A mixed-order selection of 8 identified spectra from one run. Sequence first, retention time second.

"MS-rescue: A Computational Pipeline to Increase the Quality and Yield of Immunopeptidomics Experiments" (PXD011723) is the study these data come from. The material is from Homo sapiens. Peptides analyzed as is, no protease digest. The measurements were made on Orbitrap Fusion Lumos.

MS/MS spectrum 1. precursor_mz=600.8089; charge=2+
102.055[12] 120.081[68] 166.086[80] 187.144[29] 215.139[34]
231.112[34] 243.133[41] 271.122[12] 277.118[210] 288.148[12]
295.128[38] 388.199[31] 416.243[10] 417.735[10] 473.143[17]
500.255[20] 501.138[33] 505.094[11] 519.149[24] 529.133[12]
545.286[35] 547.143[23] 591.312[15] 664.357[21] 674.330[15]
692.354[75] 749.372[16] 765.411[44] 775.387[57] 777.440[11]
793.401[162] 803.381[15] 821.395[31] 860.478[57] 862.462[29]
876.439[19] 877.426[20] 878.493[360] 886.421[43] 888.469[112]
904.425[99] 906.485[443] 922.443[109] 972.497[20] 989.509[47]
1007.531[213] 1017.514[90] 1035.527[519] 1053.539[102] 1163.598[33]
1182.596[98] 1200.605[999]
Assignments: y1 +F (166.086), y2 +E (295.128), b2 +MR (288.148), b3 +K (416.243), b4 +E (545.286), b5 +F (692.354), b6 +T (793.401), b7 +L (906.485), b8 +E (1035.527), y2-18 (277.118), b2-17 (271.122), b6-18 (775.387), b6-18(2+) (388.199), b7-18 (888.469), b8-18 (1017.514), a5 (664.357), a6 (765.411), a7 (878.493), a8 (1007.531), precursor (1200.605), int TL-28 (187.144), int TL (215.139), int LE (243.133), imm E (102.055), imm F (120.081)
Proposed peptide: MRKEFTLEF
Certainty: secure
Elution time: 61.0 minutes

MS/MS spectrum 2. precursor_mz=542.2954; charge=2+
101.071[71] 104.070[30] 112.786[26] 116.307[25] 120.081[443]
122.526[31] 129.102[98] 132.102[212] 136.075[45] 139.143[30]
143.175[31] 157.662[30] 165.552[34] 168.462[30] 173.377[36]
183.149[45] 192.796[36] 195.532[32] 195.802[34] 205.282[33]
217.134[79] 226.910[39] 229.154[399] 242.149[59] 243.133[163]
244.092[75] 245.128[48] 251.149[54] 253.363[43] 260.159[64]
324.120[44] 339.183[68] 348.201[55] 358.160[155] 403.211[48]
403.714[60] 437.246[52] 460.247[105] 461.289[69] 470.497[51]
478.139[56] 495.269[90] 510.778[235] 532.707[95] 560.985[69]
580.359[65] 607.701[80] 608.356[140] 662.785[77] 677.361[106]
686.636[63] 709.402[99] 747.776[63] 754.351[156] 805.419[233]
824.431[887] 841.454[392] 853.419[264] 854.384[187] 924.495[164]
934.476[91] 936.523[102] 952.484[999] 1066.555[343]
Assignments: y1 +L (132.102), y2 +Q (260.159), y8 (936.523), b2 +FP (245.128), b4 +IH (495.269), b5 +L (608.356), b6 +T (709.402), b7 +D (824.431), b8 +Q (952.484), y2-18 (242.149), y2-17 (243.133), y3-17 (358.160), y8-17(2+) (460.247), b7-18(2+) (403.714), b8-18 (934.476), a2 (217.134), a5 (580.359), a8 (924.495), int DQ (244.092), int IH (251.149), int PIH (348.201), int PIHL (461.289), int PIHLTD (677.361), imm Q (101.071), imm F (120.081)
Proposed peptide: FPIHLTDQL
Certainty: secure
Elution time: 74.1 minutes

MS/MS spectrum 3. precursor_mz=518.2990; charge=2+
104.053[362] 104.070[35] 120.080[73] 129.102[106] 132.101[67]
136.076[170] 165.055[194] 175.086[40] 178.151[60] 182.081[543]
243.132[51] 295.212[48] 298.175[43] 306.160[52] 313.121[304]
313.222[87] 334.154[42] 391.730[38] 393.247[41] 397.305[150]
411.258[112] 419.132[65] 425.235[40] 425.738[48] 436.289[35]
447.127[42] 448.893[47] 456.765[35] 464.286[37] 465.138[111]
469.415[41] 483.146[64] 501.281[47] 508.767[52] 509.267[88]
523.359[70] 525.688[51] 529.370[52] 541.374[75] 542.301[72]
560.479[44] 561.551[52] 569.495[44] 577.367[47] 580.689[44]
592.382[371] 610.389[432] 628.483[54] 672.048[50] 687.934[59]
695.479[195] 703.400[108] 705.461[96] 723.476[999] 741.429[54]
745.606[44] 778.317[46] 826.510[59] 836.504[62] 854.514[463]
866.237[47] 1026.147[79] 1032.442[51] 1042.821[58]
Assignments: y1 +Y (182.081), y2 +M (313.121), b3 +KLA (313.222), b5 +PI (523.359), b6 +S (610.389), b7 +I (723.476), b8 +M (854.514), b3-18 (295.212), b4-17 (393.247), b6-18 (592.382), b7-18 (705.461), b8-18 (836.504), a7 (695.479), int PIS (298.175), int PISI (411.258), int PISIM (542.301), imm M (104.053), imm Y (136.076)
Proposed peptide: KLAPISIMY
Certainty: secure
Elution time: 70.1 minutes

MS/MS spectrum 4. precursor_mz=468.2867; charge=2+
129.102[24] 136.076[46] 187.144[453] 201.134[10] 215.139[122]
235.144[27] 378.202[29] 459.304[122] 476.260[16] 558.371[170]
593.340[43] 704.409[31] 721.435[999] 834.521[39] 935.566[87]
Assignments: y4 (459.304), y5 +V (558.371), y6 +Y (721.435), y7 +I (834.521), b2 +TI (215.139), b3 +Y (378.202), y1-18 (129.102), y6-17 (704.409), a2 (187.144), precursor (935.566), int YVGR (476.260), imm Y (136.076)
Proposed peptide: TIYVGRVK
Certainty: secure
Elution time: 31.9 minutes

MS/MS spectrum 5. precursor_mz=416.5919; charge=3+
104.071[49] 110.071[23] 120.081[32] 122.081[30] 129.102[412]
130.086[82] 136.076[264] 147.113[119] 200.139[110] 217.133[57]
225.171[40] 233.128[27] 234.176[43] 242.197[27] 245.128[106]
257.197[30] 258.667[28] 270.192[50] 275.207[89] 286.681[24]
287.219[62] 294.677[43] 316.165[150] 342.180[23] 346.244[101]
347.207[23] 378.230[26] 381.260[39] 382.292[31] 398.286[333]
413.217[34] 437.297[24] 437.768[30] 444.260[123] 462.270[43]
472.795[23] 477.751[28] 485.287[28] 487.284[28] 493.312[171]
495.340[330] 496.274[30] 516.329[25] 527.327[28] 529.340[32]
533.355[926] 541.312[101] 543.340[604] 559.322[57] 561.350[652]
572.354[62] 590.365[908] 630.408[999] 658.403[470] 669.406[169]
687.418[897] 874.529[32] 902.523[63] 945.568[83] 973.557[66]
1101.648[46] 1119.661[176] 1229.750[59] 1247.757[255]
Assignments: y1 +K (147.113), y2 +K (275.207), y3 +A (346.244), y4 +F (493.312), y5 +P (590.365), y6 +P (687.418), b2 +RL (270.192), b3 +K (398.286), b4 +Y (561.350), b5 +P (658.403), b6(2+) +P (378.230), b7 +F (902.523), b8 +A (973.557), b8(2+) (487.284), b9 +K (1101.648), y1-18 (129.102), y1-17 (130.086), y2-18 (257.197), b3-17 (381.260), b4-18 (543.340), a2 (242.197), a4 (533.355), a5 (630.408), a7 (874.529), a8 (945.568), precursor (1247.757), int AK (200.139), int PF-28 (217.133), int PF (245.128), int PFA (316.165), int PPF (342.180), int FAK (347.207), int PPFA (413.217), int PFAK (444.260), int PPFAK (541.312), imm F (120.081), imm Y (136.076)
Proposed peptide: RLKYPPFAKK
Certainty: secure
Elution time: 30.0 minutes

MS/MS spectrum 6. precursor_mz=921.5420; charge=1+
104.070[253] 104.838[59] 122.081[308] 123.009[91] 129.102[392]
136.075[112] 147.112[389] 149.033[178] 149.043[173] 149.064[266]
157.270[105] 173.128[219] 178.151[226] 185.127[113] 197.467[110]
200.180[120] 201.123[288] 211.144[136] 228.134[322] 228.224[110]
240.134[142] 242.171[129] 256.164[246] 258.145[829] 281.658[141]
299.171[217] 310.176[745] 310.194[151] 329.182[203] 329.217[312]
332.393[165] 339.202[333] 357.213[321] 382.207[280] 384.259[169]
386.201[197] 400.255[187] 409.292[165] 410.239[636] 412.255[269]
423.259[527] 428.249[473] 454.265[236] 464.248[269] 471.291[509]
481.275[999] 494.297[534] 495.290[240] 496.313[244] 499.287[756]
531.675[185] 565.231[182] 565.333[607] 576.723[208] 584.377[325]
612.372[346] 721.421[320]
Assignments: y1 +K (147.112), y2 +Y (310.176), y3 +L (423.259), y4 +A (494.297), y5 +A (565.333), y7 +GV (721.421), b2 +SL (201.123), b3 +G (258.145), b4 +V (357.213), b5 +A (428.249), b6 +A (499.287), b7 +L (612.372), y1-18 (129.102), b4-18 (339.202), b5-18 (410.239), b6-18 (481.275), a2 (173.128), a4 (329.217), a5 (400.255), a6 (471.291), a7 (584.377), int AL (185.127), int GVA (228.134), int AAL (256.164), int GVAA (299.171), imm Y (136.075)
Proposed peptide: SLGVAALYK
Certainty: secure
Elution time: 56.0 minutes

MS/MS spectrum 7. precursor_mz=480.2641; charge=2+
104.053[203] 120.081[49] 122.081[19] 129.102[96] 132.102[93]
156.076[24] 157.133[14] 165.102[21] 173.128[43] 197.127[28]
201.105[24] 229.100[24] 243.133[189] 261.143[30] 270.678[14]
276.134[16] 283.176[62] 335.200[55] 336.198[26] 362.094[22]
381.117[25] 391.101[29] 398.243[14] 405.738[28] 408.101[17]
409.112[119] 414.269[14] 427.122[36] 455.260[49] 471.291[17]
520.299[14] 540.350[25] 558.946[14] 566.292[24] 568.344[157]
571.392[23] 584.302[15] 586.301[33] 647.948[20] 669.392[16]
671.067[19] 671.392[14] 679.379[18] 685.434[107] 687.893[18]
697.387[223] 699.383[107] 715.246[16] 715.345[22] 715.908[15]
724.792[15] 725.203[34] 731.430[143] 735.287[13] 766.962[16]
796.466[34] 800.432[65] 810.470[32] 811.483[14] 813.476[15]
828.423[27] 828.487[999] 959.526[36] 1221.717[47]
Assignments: y1 +L (132.102), y2 +E (261.143), y7 (731.430), y8 +P (828.487), b2 +MP (229.100), b6 (586.301), b7 +I (699.383), b8 +E (828.423), y2-18 (243.133), y8-18 (810.470), y8-18(2+) (405.738), a2 (201.105), a7 (671.392), a8 (800.432), precursor (959.526), int PGK (283.176), int KTAI (414.269), int PGKTA (455.260), int PGKTAI (568.344), imm M (104.053)
Proposed peptide: MPGKTAIEL
Certainty: secure
Elution time: 53.3 minutes

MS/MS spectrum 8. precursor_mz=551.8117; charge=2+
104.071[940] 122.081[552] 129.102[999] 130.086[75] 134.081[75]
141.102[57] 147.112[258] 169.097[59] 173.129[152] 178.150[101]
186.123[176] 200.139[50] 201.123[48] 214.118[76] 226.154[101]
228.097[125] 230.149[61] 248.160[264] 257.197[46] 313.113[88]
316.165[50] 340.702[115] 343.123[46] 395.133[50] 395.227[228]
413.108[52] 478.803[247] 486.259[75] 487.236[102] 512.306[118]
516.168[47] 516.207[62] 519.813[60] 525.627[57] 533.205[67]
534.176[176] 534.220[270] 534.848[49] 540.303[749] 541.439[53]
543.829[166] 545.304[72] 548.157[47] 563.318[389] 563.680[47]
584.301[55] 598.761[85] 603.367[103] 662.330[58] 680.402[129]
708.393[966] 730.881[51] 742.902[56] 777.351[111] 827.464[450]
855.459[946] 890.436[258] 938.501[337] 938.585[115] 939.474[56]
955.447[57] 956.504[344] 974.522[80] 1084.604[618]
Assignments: y1 +K (147.112), y2 +T (248.160), y3 +F (395.227), y5 +PA (563.318), b4 (540.303), b6 +PA (708.393), b7 +F (855.459), b8 +T (956.504), y1-18 (129.102), y1-17 (130.086), y2-18 (230.149), y5-18 (545.304), b8-18 (938.501), b8-17 (939.474), a4 (512.306), a6 (680.402), a7 (827.464), int PAF (316.165)
Proposed peptide: RVFHPAFTK
Certainty: probable
Elution time: 31.6 minutes